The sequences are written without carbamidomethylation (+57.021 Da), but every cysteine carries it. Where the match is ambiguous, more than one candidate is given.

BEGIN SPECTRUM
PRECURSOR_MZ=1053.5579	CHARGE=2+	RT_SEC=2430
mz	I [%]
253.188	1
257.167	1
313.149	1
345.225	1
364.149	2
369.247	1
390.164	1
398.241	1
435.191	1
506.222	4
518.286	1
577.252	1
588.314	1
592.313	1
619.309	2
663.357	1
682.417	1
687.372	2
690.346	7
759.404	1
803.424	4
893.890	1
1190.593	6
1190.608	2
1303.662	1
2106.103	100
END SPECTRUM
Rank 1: AYEAALALLPDHGPVAGDLGR [0.99]
Calculated mass: 2105.0906 Da; Precursor error: +5.1 ppm; Share of listed intensity explained: 89%; Cleavages seen: 10 of 20; Protein: Protein FlbA (flbA, P21296); Residues: 113-133; Organism: Caulobacter vibrioides; Measured neutral mass: 2105.101 Da
Fragment assignments: 345.23 [y3]; 364.15 [b3]; 369.25 [int ALAL]; 435.19 [b4]; 506.22 [b5]; 588.31 [y6]; 619.31 [b6]; 687.37 [y7]; 690.35 [b7]; 803.42 [b8]; 1190.59 [y12]; 1303.66 [y13]; 2106.10 [parent]

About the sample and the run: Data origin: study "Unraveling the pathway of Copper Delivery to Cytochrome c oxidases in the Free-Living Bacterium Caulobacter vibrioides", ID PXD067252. The sample was prepared from Caulobacter vibrioides NA1000. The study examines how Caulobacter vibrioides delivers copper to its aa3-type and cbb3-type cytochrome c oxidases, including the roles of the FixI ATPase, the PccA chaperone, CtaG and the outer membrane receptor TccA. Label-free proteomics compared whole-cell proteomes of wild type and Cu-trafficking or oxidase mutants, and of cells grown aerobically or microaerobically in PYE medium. Digestion enzyme: trypsin. Instrument used: timsTOF Pro.